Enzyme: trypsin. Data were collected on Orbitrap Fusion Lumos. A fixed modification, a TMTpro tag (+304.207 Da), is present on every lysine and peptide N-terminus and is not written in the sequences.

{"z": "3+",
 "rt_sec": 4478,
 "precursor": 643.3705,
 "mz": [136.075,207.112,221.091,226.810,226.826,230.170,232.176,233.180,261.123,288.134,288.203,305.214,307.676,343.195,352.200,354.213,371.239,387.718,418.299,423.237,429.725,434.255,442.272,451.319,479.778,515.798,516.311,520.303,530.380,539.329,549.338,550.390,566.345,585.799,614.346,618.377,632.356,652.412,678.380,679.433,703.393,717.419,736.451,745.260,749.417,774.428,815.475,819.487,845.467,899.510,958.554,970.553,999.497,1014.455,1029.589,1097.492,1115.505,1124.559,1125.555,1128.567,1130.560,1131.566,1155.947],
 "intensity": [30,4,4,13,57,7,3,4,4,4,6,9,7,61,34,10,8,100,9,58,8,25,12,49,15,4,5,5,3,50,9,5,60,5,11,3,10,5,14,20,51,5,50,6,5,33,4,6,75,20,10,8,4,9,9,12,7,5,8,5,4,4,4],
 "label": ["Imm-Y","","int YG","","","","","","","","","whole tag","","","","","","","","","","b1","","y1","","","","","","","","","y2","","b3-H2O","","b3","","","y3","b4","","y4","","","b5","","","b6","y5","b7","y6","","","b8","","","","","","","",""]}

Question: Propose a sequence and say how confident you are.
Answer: EPTAAALAYGLDK
Est. probability: 99%
Lower-ranked matches: none found

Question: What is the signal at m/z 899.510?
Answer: m/z 899.510 is labelled y5, which refers to the last 5 residues (YGLDK), charge 1+.

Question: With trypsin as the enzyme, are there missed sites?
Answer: No.

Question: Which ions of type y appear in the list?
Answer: y1, y2, y3, y4, y5 and y6.

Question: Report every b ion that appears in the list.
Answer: b1, b3, b4, b5, b6, b7 and b8.